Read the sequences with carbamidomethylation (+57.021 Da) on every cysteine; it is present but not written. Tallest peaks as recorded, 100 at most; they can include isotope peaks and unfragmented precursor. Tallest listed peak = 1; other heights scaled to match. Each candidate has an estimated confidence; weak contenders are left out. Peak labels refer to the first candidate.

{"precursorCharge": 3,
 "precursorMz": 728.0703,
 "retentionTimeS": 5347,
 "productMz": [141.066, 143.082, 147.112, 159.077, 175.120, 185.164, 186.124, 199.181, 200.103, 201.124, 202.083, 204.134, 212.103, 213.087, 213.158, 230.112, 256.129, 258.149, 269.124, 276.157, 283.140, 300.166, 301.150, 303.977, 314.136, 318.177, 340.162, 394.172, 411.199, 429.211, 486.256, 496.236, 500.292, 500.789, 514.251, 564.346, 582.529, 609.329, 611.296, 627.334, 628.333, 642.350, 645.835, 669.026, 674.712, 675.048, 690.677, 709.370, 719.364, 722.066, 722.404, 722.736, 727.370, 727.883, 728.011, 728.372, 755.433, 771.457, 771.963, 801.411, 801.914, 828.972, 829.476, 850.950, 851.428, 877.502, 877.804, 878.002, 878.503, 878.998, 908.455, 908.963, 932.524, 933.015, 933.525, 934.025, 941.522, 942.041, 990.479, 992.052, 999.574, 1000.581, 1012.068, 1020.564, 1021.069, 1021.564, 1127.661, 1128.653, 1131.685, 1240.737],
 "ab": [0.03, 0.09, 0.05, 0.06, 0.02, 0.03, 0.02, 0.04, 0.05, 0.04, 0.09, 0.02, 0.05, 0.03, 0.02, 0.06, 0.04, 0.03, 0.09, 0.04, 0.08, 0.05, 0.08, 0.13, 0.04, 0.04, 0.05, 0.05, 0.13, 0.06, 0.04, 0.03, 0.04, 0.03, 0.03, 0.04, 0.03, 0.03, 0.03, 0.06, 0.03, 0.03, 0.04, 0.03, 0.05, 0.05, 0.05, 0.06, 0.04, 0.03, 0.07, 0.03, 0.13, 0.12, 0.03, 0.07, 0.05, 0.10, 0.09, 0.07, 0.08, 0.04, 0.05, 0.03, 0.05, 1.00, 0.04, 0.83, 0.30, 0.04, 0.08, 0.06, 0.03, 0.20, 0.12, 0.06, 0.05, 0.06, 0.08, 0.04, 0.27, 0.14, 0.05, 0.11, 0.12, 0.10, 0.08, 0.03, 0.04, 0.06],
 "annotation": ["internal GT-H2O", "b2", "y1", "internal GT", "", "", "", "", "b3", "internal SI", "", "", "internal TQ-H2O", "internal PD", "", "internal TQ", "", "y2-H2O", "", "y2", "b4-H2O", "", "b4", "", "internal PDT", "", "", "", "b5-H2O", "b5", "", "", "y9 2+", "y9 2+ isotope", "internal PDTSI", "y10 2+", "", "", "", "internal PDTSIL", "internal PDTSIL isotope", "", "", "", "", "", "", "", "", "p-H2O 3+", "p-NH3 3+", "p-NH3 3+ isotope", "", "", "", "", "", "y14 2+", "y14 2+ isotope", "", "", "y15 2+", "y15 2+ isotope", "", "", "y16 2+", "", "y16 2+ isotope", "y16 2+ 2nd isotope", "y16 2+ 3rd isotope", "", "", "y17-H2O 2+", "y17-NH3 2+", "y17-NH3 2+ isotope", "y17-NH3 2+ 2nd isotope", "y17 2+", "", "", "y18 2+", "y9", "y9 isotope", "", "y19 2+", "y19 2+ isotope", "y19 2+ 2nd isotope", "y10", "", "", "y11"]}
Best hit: AAGTQPDTSILKPELLSAIEK, secure, 99%
Chemical formula: C96H164N24O33
Monoisotopic mass: 2181.1893 Da
Intensity explained: 69%
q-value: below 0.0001
Organism: Bos taurus
Neutral mass: 2181.189 Da

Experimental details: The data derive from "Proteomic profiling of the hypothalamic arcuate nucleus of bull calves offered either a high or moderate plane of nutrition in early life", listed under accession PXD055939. Sample: Bos taurus. Recorded for this sample: material: hypothalamic arcuate nucleus. Proteolysis: trypsin. Mass spectrometer: Q Exactive HF. Fragmentation method: HCD.